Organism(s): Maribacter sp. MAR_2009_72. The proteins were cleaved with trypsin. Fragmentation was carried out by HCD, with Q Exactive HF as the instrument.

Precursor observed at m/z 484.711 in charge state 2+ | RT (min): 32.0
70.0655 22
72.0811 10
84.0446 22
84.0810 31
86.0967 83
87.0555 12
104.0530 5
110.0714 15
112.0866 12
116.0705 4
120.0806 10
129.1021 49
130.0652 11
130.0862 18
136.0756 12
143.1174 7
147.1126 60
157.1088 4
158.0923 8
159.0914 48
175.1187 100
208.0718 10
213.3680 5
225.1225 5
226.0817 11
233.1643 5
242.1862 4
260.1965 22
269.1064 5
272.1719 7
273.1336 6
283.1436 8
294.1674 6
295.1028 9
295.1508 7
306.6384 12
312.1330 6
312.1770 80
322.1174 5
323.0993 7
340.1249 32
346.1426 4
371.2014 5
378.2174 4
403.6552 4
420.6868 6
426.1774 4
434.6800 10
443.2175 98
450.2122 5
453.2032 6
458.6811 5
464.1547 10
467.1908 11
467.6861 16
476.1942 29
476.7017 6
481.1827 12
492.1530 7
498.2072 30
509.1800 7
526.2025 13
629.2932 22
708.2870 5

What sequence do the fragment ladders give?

Precursor record: m/z 484.711 | charge 2+ | neutral mass 967.407 Da.

The y-ion series, read from the C-terminus, with a start of 19.018 (water plus a proton):
y1 175.1187: +156.1009 = R
y2 312.1770: +137.0583 = H
y3 443.2175: +131.0405 = M
y4 629.2932: +186.0757 = W
From the final y ion to the whole peptide (MH+): 339.12 = a stretch of undetermined residues

b series from the N-terminal end, starting value H+ (1.007):
b(n) 226.0817: +225.0744 = a stretch of undetermined residues
b(n) 340.1249: +114.0432 = N
b(n) 526.2025: +186.0776 = W
Between the last b ion and the whole peptide (MH+ - H2O): 424.20 = a stretch of undetermined residues

The steps fix [225.0744 Da]NWMHR, where a mass stands for residues that they leave open.

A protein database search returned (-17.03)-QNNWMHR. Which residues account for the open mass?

225.0744: (-17.03)-QN, 225.075 by calculation
The peptide's calculated mass is 967.408 Da.

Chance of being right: 0.99
Identified fragments:
- 175.1187: y1
- 443.2175: y3
- 312.1770: y2
- 159.0914: immonium W
- 340.1249: b3
- 498.2072: a4
- 476.1942: prec-NH3++
- 629.2932: y4
- 84.0446: a1
- 110.0714: immonium H
- 526.2025: b4
- 87.0555: immonium N
- 112.0866: immonium R-NH3
- 306.6384: y4-NH3++
- 226.0817: b2
- 208.0718: b2-H2O
- 158.0923: y1-NH3
- 323.0993: b3-NH3
- 509.1800: b4-NH3
- 295.1508: y2-NH3
- 294.1674: y2-H2O
- 312.1330: a3
- 322.1174: b3-H2O
- 104.0530: immonium M
- 269.1064: int MH
- 157.1088: y1-H2O